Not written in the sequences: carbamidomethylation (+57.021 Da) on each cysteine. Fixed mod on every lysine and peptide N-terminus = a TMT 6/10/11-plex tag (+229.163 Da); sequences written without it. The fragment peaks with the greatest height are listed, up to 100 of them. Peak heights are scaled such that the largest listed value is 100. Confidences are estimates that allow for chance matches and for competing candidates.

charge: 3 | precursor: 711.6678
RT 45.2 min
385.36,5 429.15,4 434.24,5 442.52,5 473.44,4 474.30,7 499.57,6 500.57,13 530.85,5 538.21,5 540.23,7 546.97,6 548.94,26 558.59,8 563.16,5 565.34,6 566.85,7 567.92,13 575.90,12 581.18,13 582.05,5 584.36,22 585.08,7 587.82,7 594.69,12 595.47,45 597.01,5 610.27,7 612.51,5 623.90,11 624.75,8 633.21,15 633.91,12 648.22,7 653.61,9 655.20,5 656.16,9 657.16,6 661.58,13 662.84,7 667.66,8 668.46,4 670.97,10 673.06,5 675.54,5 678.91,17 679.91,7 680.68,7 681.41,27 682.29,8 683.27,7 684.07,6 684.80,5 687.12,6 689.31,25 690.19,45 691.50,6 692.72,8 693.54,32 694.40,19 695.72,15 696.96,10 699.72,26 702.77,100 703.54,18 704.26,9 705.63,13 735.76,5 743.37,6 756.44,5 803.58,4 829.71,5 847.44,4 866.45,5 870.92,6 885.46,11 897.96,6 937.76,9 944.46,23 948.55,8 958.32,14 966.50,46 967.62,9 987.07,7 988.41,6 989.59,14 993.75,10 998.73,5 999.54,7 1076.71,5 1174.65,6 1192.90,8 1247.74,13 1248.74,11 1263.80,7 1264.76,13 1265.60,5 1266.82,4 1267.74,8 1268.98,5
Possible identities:
- AGEAPTENPAPPTQQSSAE, carrying a sodium ion in place of a proton (+21.982 Da) at an undetermined site: 0.40
Neutral mass: 2131.982 Da
Matched peaks: 966.50 y9, 681.41 b12++, 548.94 b9++, 584.36 b10++, 633.21 b11++, 1264.76 b11, 623.90 b11-H2O++, 885.46 b7, 967.62 y9 M+1, 999.54 b8, 756.44 b6, 1265.60 b11 M+1

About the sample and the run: In terms of species, the sample is from Homo sapiens. Protease: trypsin. Data were collected with CID fragmentation on Orbitrap Fusion Lumos. Low-resolution MS/MS; allow 0.5 m/z on fragment masses.